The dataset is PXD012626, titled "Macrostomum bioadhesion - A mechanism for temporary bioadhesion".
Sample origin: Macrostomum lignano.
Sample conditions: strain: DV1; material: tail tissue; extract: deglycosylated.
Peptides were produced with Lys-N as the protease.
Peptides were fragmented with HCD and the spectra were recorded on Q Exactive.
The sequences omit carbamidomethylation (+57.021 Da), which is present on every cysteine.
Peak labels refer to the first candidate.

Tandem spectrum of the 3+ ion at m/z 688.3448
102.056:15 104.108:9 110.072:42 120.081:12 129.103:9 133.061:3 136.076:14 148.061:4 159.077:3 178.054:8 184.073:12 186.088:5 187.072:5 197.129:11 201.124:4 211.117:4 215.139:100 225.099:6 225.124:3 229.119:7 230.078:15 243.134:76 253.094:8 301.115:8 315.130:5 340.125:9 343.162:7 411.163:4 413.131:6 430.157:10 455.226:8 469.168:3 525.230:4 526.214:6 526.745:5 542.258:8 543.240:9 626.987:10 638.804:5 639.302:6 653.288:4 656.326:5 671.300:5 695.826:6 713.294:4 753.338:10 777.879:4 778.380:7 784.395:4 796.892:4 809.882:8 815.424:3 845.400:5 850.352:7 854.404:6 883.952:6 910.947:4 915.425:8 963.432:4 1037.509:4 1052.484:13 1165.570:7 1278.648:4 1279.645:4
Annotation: imm(E) at 102.06, imm(H) at 110.07, internal DA-CO at 159.08, internal NA at 186.09, internal DA at 187.07, internal ID-CO at 201.12, a2 at 215.14, internal SH at 225.10, b2-H2O at 225.12, internal ID at 229.12, internal DN at 230.08, b2 at 243.13, internal HD at 253.09, internal DNA at 301.12, internal NAE at 315.13, internal SHD at 340.13, internal IDN at 343.16, internal SHDA at 411.16, internal DNAE at 430.16, y4 at 455.23, internal ESHD at 469.17, y9 2+ at 526.75, y5 at 542.26, b6-NH3 at 639.30, y6-H2O at 653.29, b6 at 656.33, y6 at 671.30, y14 2+ at 796.89, y15-H2O 2+ at 845.40, y15 2+ at 854.40, y16 2+ at 910.95, y8 at 915.43, y9 at 1052.48, y10 at 1165.57, y11 at 1278.65, b11 at 1279.65
Proposed sequence: LEIDNAELLHMLESHDAL
Chance of being right: 0.99
Mods: none; Intensity explained: 69%; Cleavages seen: 12 of 17; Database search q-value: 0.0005; Measured neutral mass: 2062.013 Da; Stretches of unproven order: L1-E2, N5-A6, H15-L18